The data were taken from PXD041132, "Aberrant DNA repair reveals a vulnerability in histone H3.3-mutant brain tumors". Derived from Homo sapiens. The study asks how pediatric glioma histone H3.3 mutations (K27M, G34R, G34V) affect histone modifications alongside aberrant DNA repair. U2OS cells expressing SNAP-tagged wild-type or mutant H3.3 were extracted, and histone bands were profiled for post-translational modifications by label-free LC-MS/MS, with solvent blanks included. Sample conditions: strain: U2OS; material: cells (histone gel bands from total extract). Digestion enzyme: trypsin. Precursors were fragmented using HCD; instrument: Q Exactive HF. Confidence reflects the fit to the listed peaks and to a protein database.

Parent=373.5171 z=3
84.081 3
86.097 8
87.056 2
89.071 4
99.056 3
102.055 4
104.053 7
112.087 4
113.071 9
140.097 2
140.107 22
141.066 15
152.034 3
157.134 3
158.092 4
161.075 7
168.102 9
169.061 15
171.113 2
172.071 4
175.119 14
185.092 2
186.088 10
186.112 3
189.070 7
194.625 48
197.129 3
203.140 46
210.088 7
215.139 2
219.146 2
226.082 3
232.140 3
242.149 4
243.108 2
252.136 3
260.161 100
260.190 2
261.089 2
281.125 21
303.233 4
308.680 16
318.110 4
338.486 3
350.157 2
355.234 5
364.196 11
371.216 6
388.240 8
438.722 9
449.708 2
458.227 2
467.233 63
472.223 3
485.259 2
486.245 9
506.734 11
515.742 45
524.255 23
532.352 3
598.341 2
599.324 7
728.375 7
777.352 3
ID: ANGMELDGRR
ID confidence: 0.99
Molecular formula: C43H75N17O16S
Precursor mass error: -0.3 ppm
Share of listed intensity explained: 54%
Bonds covered: 7 of 9
Measured neutral mass: 1117.529 Da
Order taken from the database: M4-E5, G8-R9
Marked peaks:
86.097	Imm-L/I
87.056	Imm-N
102.055	Imm-E
104.053	Imm-M
112.087	Imm-R-NH3
158.092	a2
161.075	GM-CO internal
169.061	b2-NH3
172.071	NG internal
175.119	y1
186.088	b2
186.112	y3-NH3++
189.070	GM internal
194.625	y3++
226.082	b3-NH3
243.108	b3
252.136	y4++
261.089	ME internal
308.680	y5++
318.110	GME internal
364.196	y6-H2O++
371.216	y3-NH3
388.240	y3
438.722	y7++
458.227	y8-H2O++
467.233	y8++
485.259	y4-H2O
486.245	y4-NH3
515.742	y9-NH3++
524.255	y9++
598.341	y5-H2O
599.324	y5-NH3
728.375	y6-NH3